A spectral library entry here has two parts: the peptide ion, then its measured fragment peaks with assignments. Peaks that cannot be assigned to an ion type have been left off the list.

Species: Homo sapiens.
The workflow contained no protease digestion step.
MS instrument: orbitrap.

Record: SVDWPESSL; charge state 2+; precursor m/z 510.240
m/z: 72.079 Int.: 19 (imm(V))
m/z: 84.045 Int.: 5 (imm(E-H2O))
m/z: 86.097 Int.: 100 (imm(L/I))
m/z: 102.056 Int.: 5 (imm(E))
m/z: 132.102 Int.: 46 (y_1)
m/z: 147.076 Int.: 2 (int(SS-CO))
m/z: 159.092 Int.: 17 (imm(W))
m/z: 159.112 Int.: 33 (a_2)
m/z: 175.072 Int.: 11 (int(SS))
m/z: 187.108 Int.: 22 (b_2)
m/z: 199.108 Int.: 8 (int(PE-CO))
m/z: 201.124 Int.: 7 (y_2-H2O)
m/z: 219.134 Int.: 23 (y_2)
m/z: 227.103 Int.: 26 (int(PE))
m/z: 296.125 Int.: 8 (int(PES-H2O))
m/z: 306.166 Int.: 2 (y_3)
m/z: 314.135 Int.: 13 (int(PES))
m/z: 460.220 Int.: 7 (a_4)
m/z: 488.219 Int.: 3 (b_4)
m/z: 514.250 Int.: 4 (y_5-H2O)
m/z: 532.262 Int.: 22 (y_5)
Probability correct: 99%

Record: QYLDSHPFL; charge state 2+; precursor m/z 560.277
m/z: 84.044 Int.: 16 (imm(Q-NH3))
m/z: 86.097 Int.: 100 (imm(L/I))
m/z: 88.040 Int.: 2 (imm(D))
m/z: 101.071 Int.: 15 (a_1)
m/z: 110.071 Int.: 20 (imm(H))
m/z: 120.081 Int.: 38 (imm(F))
m/z: 132.102 Int.: 6 (y_1)
m/z: 136.076 Int.: 47 (imm(Y))
m/z: 217.134 Int.: 13 (int(PF-CO))
m/z: 225.098 Int.: 3 (int(SH))
m/z: 245.129 Int.: 16 (int(PF))
m/z: 264.134 Int.: 10 (a_2)
m/z: 274.119 Int.: 5 (b_2-H2O)
m/z: 279.171 Int.: 4 (y_2)
m/z: 292.130 Int.: 2 (b_2)
m/z: 322.115 Int.: 6 (int(DSH-H2O))
m/z: 340.125 Int.: 8 (int(DSH))
m/z: 363.663 Int.: 5 (b_6-H2O²⁺)
m/z: 376.224 Int.: 24 (y_3)
m/z: 453.210 Int.: 6 (int(LDSH))
m/z: 502.228 Int.: 7 (b_4-H2O)
m/z: 589.261 Int.: 3 (b_5-H2O)
m/z: 600.315 Int.: 3 (y_5)
m/z: 715.347 Int.: 17 (y_6)
m/z: 726.315 Int.: 6 (b_6-H2O)
m/z: 828.421 Int.: 5 (y_7)
Probability correct: 99%

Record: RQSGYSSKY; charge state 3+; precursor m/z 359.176
m/z: 84.044 Int.: 9 (imm(Q-NH3))
m/z: 84.082 Int.: 24 (imm(K-NH3))
m/z: 112.088 Int.: 3 (imm(R-NH3))
m/z: 136.076 Int.: 100 (imm(Y))
m/z: 177.599 Int.: 4 (b_3-H2O²⁺)
m/z: 182.082 Int.: 4 (y_1)
m/z: 257.170 Int.: 1 (a_2)
m/z: 268.142 Int.: 1 (b_2-NH3)
m/z: 285.167 Int.: 10 (b_2)
m/z: 303.168 Int.: 3 (int(SSK))
m/z: 310.177 Int.: 10 (y_2)
m/z: 354.190 Int.: 7 (b_3-H2O)
m/z: 372.199 Int.: 6 (b_3)
m/z: 397.211 Int.: 6 (y_3)
m/z: 401.227 Int.: 13 (a_4)
m/z: 411.212 Int.: 3 (b_4-H2O)
m/z: 412.195 Int.: 4 (b_4-NH3)
m/z: 429.222 Int.: 47 (b_4)
m/z: 484.242 Int.: 16 (y_4)
m/z: 564.288 Int.: 4 (a_5)
m/z: 592.285 Int.: 4 (b_5)
Probability correct: 90%